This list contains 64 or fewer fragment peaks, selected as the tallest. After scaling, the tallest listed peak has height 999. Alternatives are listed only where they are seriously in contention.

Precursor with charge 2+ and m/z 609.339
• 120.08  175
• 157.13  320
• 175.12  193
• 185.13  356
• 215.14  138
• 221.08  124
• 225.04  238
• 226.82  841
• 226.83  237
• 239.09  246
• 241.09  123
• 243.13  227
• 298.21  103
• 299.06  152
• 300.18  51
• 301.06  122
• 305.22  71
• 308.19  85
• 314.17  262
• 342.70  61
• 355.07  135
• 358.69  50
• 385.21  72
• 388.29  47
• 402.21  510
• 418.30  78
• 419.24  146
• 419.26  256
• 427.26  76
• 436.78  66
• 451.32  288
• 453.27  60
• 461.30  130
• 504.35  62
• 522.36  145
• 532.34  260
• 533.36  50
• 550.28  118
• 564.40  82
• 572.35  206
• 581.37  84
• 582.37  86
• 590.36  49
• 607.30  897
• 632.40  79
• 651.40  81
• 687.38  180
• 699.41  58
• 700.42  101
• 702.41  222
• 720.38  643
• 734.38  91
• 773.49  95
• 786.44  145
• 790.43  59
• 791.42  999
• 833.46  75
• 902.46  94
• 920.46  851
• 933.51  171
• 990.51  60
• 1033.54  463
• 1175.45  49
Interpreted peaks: 120.08 is imm(F); 157.13 is a2; 175.12 is y1; 185.13 is b2; 215.14 is internal LE-CO; 243.13 is internal LE; 298.21 is b3; 314.17 is internal LEA; 402.21 is y3-NH3; 419.24 is y3; 427.26 is b4; 550.28 is y4; 607.30 is y5; 720.38 is y6; 791.42 is y7; 902.46 is y8-H2O; 920.46 is y8; 1033.54 is y9
Putative peptide: ALLEALGMPFR (almost certain, 99%)
Mods: none
Molecular formula: C56H92N14O14S
Intensity explained: 52%
Bond coverage: 8 of 10
Residues whose order the peaks leave open: A1-L2, P9-F10

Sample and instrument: The digesting enzyme was trypsin. Instrument used: Orbitrap Fusion Lumos.